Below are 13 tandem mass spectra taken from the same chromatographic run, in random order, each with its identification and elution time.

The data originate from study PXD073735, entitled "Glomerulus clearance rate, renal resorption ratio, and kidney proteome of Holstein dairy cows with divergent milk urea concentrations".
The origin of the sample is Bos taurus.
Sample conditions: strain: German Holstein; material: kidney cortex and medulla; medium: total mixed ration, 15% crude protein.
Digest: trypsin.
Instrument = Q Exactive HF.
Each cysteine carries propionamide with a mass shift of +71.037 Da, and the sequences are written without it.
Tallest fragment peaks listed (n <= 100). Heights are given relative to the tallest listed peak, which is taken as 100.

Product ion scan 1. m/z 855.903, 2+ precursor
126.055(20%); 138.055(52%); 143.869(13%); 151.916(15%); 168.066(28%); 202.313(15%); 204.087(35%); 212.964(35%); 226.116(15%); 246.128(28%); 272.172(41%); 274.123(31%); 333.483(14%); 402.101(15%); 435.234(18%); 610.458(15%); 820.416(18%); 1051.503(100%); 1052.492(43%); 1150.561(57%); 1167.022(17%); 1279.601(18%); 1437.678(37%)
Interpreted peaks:
1051.50 → y9
1150.56 → y10
272.17 → y2
1437.68 → y13
274.12 → b2
246.13 → a2
435.23 → y3
1279.60 → y11
820.42 → y7
Putative peptide: VCGTEVGCSNIAYPR - 99%
Eluted at 42.1 min

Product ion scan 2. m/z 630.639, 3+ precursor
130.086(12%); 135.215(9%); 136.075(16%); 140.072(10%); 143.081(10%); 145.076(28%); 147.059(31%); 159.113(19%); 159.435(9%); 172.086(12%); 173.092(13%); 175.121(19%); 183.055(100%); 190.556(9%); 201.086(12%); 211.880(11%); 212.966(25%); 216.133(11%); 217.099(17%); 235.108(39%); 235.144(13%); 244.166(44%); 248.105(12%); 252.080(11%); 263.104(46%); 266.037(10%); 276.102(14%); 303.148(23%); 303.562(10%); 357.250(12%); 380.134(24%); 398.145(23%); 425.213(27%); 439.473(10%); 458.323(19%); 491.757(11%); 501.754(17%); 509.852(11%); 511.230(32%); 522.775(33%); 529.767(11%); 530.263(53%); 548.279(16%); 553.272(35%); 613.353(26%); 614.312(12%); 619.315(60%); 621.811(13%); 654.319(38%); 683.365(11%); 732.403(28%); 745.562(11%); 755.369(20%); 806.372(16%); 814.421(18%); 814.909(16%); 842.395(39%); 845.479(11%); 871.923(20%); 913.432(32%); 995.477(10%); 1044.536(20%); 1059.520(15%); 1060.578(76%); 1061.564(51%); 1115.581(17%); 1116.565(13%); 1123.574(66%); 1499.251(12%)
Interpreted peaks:
1123.57 → y10
263.10 → b2
842.40 → y7
235.11 → a2
654.32 → y5
553.27 → y4
913.43 → y8
425.21 → y3
755.37 → y6
871.92 → y15++
175.12 → y1
814.42 → y14++
136.08 → Y immonium
806.37 → b14-NH3++
Putative peptide: FDTTCKPLASTTQYSR - 99%
Eluted at 39.2 min

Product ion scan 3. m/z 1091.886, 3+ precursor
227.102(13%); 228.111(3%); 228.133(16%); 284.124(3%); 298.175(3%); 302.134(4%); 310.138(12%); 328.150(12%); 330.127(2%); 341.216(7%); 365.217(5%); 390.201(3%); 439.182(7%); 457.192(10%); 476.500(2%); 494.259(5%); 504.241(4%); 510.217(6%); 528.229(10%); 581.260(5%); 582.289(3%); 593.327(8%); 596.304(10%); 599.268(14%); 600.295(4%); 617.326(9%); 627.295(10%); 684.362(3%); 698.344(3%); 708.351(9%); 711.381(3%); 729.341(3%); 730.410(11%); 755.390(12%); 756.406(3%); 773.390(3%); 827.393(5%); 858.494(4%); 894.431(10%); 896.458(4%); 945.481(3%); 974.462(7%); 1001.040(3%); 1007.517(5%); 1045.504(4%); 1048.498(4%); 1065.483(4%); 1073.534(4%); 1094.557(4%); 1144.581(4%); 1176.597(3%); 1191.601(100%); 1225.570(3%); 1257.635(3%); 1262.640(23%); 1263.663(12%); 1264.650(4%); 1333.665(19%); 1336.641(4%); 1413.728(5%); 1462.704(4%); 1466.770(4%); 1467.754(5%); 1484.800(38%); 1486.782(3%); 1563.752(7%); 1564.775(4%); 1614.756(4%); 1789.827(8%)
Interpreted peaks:
1191.60 → y10
1484.80 → b13
1262.64 → y11
1333.67 → y12
228.13 → b2
599.27 → int(PETEAA)
227.10 → int(PE)
310.14 → int(PET-H2O)
328.15 → int(PET)
730.41 → b6
528.23 → int(PETEA)
596.30 → y10++
894.43 → y7
627.30 → int(PVTEEA)
457.19 → int(PETE)
617.33 → b5
708.35 → y6
593.33 → y5
341.22 → b3
1563.75 → y14
1007.52 → y8
365.22 → y3
494.26 → y4
1467.75 → b13-NH3
1462.70 → y13
1094.56 → y9
858.49 → b7
1466.77 → b13-H2O
302.13 → int(TEA)
600.30 → b5-NH3
504.24 → int(NIFE)
390.20 → int(IFE)
698.34 → int(PSLWDV)
284.12 → int(TEA-H2O)
298.18 → int(PVT)
330.13 → int(EEA)
Putative peptide: LNIFELKPVTEEAPETEAAPSLWDVEFAK - 99%
Eluted at 82.2 min

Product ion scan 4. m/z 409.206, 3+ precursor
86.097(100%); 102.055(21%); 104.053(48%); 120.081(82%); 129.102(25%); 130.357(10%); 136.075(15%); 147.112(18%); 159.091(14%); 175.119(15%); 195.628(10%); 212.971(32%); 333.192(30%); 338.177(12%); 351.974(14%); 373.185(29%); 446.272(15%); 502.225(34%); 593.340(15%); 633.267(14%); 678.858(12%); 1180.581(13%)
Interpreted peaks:
86.10 → L/I immonium
120.08 → F immonium
104.05 → M immonium
502.23 → b4
333.19 → y2
373.19 → b3
129.10 → y1-H2O
102.06 → E immonium
147.11 → y1
593.34 → y4
446.27 → y3
633.27 → b5
159.09 → W immonium
Putative peptide: RTDEMFLWK - 99%
Eluted at 54.9 min

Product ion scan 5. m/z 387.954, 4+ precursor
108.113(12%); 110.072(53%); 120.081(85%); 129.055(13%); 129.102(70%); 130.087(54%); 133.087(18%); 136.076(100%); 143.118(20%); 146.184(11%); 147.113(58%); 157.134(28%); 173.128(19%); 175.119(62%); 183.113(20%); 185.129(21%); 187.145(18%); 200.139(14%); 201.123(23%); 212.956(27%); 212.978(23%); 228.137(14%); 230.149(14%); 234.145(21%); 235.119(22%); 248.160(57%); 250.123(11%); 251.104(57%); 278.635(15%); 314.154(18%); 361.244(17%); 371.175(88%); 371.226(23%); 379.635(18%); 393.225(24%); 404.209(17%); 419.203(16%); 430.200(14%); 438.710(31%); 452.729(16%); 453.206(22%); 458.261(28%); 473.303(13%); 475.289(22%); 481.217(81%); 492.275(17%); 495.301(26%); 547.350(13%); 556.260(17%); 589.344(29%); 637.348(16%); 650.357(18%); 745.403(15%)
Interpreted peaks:
136.08 → Y immonium
371.18 → b6++
120.08 → F immonium
481.22 → b8++
129.10 → y1-H2O
147.11 → y1
248.16 → y2
130.09 → y1-NH3
110.07 → H immonium
458.26 → y4-NH3
475.29 → y4
314.15 → b5++
361.24 → y3
556.26 → b4
419.20 → b3
278.64 → b4++
230.15 → y2-H2O
Putative peptide: RFDHANYGLNITK - 99%
Eluted at 44.1 min

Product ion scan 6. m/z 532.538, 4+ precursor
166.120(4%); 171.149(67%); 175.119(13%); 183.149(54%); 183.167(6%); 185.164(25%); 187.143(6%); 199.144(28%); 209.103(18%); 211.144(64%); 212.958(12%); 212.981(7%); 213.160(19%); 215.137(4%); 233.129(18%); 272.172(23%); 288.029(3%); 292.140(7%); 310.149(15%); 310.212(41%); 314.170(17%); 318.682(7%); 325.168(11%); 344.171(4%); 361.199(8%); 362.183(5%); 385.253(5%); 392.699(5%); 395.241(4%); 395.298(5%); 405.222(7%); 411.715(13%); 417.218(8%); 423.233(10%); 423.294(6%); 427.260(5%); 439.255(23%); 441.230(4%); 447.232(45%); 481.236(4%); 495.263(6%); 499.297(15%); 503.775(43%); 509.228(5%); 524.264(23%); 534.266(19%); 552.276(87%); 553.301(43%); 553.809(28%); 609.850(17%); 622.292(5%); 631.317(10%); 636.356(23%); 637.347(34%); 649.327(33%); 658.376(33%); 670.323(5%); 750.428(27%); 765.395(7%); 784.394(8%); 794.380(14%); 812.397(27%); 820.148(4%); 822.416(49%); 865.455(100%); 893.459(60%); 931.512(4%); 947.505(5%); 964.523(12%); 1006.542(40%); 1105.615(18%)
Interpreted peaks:
552.28 → b5
211.14 → int(PL)
893.46 → y8
183.15 → int(PL-CO)
822.42 → y7
447.23 → y8++
553.30 → y10++
503.78 → y9++
310.21 → int(PLV)
1006.54 → y9
658.38 → y12++
649.33 → b6
812.40 → b7
185.16 → int(LV-CO)
636.36 → y5
272.17 → y2
439.26 → y12+++
534.27 → b5-H2O
213.16 → int(LV)
209.10 → b2
1105.62 → y10
609.85 → y11++
499.30 → y4
310.15 → b3
794.38 → b7-H2O
175.12 → y1
411.72 → y7++
325.17 → b6++
423.23 → b4
631.32 → b6-H2O
784.39 → a7
405.22 → b4-H2O
765.40 → y6
318.68 → y5++
292.14 → b3-H2O
495.26 → y9-NH3++
423.29 → int(PLVI)
187.14 → int(TL-CO)
385.25 → y3
481.24 → int(HTLE)
441.23 → int(TLEP)
395.24 → a4
215.14 → int(TL)
Putative peptide: AHTLEPYPLVIAGEHNIPR - 99%
Probably co-isolated: VVDLLYWR (2+, m/z 532.30): b2 199.14, b3 314.17, y2 361.20, y3 524.26, y4 637.35, y5 750.43, y6 865.46, y7 964.52
Eluted at 71.3 min

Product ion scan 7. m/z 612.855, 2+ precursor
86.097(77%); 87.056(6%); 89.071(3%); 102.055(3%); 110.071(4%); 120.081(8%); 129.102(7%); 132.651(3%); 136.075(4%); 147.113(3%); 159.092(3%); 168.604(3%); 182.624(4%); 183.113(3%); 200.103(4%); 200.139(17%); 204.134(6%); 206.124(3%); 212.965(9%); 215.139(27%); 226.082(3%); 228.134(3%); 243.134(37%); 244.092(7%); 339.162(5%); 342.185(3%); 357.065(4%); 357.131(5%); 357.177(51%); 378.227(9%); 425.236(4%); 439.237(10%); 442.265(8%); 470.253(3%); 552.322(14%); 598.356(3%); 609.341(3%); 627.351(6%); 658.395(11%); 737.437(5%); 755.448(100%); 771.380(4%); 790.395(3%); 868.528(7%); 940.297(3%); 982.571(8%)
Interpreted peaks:
755.45 → y7
86.10 → L/I immonium
357.18 → b3
243.13 → b2
215.14 → a2
200.14 → int(NL-CO)
552.32 → int(PPMII)
658.40 → y6
439.24 → int(LPPM)
378.23 → y7++
982.57 → y9
442.27 → a4
244.09 → int(EN)
129.10 → y1-H2O
868.53 → y8
204.13 → y2
87.06 → N immonium
339.16 → b3-H2O
226.08 → int(EN-H2O)
147.11 → y1
102.06 → E immonium
342.19 → int(PMI)
609.34 → int(PPMIIG)
228.13 → int(NL)
470.25 → b4
Putative peptide: IENLPPMIIGK - 99%
Eluted at 62.1 min

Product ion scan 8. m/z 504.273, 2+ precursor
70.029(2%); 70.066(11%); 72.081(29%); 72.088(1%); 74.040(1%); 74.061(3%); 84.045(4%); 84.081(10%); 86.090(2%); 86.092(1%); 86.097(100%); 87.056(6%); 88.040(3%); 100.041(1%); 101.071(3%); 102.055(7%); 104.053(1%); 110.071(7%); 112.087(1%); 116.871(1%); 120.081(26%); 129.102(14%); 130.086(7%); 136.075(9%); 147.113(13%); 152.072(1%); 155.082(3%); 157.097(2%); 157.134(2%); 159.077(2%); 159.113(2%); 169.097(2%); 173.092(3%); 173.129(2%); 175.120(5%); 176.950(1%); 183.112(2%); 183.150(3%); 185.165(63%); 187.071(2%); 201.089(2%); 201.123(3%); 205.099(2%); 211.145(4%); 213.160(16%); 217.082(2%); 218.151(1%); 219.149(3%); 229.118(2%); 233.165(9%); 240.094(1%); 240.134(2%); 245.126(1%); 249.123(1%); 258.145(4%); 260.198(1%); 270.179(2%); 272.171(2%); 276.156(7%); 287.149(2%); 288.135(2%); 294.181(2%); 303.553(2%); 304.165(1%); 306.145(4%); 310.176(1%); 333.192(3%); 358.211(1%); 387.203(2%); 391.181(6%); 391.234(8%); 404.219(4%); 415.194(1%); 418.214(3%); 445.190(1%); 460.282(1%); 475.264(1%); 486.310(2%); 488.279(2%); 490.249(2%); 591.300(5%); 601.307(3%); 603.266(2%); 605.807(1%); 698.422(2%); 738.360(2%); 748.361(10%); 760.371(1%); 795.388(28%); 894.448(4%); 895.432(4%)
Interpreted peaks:
86.10 → L/I immonium
185.17 → a2
72.08 → V immonium
795.39 → y7
120.08 → F immonium
213.16 → b2
129.10 → y1-H2O
147.11 → y1
84.08 → K-NH3 immonium
276.16 → y2
130.09 → y1-NH3
102.06 → E immonium
391.18 → y3
591.30 → y5
306.15 → int(GFT)
84.05 → E-H2O immonium
894.45 → y8
258.15 → y2-H2O
201.12 → int(TV)
88.04 → D immonium
74.06 → T immonium
270.18 → b3
287.15 → y5-H2O++
490.25 → y4
157.10 → int(VG)
173.13 → int(TV-CO)
738.36 → y6
205.10 → int(GF)
183.11 → int(TV-H2O)
288.14 → int(GFT-H2O)
445.19 → int(TVDE)
304.17 → int(VGF)
249.12 → int(FT)
Putative peptide: LVGFTVDEK - 99%
Eluted at 48.7 min

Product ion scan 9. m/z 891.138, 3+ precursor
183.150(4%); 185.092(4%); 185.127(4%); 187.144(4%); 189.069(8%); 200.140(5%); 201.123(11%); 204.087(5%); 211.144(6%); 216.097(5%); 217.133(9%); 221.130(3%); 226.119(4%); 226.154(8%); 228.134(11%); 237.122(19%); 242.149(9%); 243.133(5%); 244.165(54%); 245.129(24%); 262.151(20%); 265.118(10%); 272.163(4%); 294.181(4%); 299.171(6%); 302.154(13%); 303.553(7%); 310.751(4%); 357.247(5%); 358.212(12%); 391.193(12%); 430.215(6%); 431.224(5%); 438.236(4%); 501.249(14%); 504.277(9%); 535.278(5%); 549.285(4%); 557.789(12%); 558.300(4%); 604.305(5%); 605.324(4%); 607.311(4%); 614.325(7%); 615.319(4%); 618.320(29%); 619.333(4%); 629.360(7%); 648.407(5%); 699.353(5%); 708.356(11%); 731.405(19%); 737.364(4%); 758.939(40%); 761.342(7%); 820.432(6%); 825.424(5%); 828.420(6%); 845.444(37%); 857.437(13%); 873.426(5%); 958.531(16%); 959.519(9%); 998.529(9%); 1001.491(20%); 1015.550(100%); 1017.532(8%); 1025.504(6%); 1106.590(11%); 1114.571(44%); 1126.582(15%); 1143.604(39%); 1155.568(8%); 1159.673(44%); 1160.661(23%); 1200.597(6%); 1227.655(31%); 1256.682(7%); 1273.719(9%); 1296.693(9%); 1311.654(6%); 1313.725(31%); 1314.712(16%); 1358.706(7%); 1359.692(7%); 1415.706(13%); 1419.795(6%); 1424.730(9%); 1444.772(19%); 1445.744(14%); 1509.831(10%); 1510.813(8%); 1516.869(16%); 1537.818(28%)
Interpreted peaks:
1015.55 → y9
1114.57 → b10
1143.60 → y10
845.44 → y7
1313.73 → y12
1227.66 → b11
618.32 → y5
245.13 → y2-NH3
1001.49 → b9
262.15 → y2
731.41 → y6
1444.77 → y13
958.53 → y8
1126.58 → y10-NH3
501.25 → b9++
302.15 → int(IMG)
1415.71 → b13
857.44 → b16++
557.79 → b10++
391.19 → y3
228.13 → int(LN)
708.36 → b13++
201.12 → int(LS)
504.28 → y4
242.15 → int(LQ)
1296.69 → y12-NH3
998.53 → y9-NH3
189.07 → int(MG)
1510.81 → b14-H2O
629.36 → b6
1358.71 → b12
614.33 → b11++
1256.68 → y11
820.43 → b15-NH3++
828.42 → y7-NH3
299.17 → int(GLQ)
243.13 → int(LE)
200.14 → int(LN-CO)
216.10 → int(SQ)
699.35 → b13-H2O++
605.32 → b11-H2O++
549.29 → b10-NH3++
Putative peptide: KLSQTAEQDLIMGLQGLNLNLESR - 99%
Eluted at 83.3 min

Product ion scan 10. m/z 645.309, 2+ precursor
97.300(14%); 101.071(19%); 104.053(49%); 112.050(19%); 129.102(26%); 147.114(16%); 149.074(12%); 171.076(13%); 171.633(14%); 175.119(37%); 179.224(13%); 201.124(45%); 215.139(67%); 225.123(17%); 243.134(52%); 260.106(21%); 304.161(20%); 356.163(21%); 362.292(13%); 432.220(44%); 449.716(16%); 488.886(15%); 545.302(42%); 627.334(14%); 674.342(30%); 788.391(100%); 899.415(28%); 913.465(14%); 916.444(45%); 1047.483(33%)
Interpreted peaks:
788.39 → y6
215.14 → a2
243.13 → b2
104.05 → M immonium
916.44 → y7
432.22 → y3
545.30 → y4
175.12 → y1
1047.48 → y8
674.34 → y5
899.42 → y7-NH3
260.11 → int(MQ)
356.16 → b3-H2O
304.16 → y2
101.07 → Q immonium
225.12 → b2-H2O
449.72 → y7-H2O++
Putative peptide: ELMQNEIQER - 99%
Eluted at 36.1 min

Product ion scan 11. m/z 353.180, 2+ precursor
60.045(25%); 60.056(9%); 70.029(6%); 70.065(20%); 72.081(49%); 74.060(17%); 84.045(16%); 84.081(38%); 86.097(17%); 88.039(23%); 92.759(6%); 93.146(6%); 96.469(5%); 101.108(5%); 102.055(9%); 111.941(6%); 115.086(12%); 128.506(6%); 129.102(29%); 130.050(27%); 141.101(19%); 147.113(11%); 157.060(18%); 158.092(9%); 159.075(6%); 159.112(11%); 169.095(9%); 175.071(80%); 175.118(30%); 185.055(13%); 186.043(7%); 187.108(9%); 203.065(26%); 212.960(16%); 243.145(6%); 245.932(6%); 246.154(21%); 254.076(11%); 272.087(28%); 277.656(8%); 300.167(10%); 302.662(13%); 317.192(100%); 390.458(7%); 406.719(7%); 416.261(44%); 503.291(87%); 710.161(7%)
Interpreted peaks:
317.19 → y3
503.29 → y5
175.07 → a2
72.08 → V immonium
416.26 → y4
175.12 → y1
272.09 → b3-H2O
203.07 → b2
60.05 → S immonium
88.04 → a1
246.15 → y2
185.06 → b2-H2O
159.11 → int(SV-CO)
300.17 → y3-NH3
169.10 → int(SV-H2O)
187.11 → int(SV)
158.09 → y1-NH3
243.15 → y5-H2O++
Putative peptide: DSSVAAR - 98%
Eluted at 8.0 min

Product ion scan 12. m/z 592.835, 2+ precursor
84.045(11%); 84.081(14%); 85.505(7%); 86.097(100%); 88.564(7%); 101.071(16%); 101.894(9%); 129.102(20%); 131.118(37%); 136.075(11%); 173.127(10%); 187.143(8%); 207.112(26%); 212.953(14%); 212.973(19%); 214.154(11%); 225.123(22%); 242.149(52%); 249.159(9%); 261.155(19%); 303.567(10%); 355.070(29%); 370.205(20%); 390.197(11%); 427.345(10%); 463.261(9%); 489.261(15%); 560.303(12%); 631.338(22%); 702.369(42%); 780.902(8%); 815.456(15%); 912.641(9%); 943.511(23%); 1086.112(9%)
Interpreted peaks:
86.10 → L/I immonium
242.15 → b2
702.37 → y7
943.51 → y9
631.34 → y6
225.12 → b2-NH3
370.21 → b3
129.10 → y1-H2O
261.16 → y2
101.07 → Q immonium
815.46 → y8
489.26 → y4
84.08 → K-NH3 immonium
560.30 → y5
390.20 → y3
214.15 → a2
84.05 → E-H2O immonium
463.26 → y9-H2O++
Putative peptide: LQQIAAAVENK - 99%
Eluted at 33.2 min

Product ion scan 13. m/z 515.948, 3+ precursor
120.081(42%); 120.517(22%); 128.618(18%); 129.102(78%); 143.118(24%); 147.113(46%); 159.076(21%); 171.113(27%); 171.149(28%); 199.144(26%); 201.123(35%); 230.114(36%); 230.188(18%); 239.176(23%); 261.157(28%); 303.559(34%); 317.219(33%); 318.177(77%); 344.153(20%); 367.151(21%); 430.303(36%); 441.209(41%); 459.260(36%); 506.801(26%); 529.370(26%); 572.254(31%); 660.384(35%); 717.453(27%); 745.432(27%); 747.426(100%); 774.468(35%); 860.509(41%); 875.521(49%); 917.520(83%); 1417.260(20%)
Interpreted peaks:
129.10 → y1-H2O
875.52 → y9
147.11 → y1
441.21 → b4
430.30 → y4
230.11 → b2
774.47 → y8
317.22 → y3
572.25 → b5
717.45 → y7
529.37 → y5
344.15 → b3
Putative peptide: TQNPMVTGTSVLGLK - 99%
Eluted at 59.3 min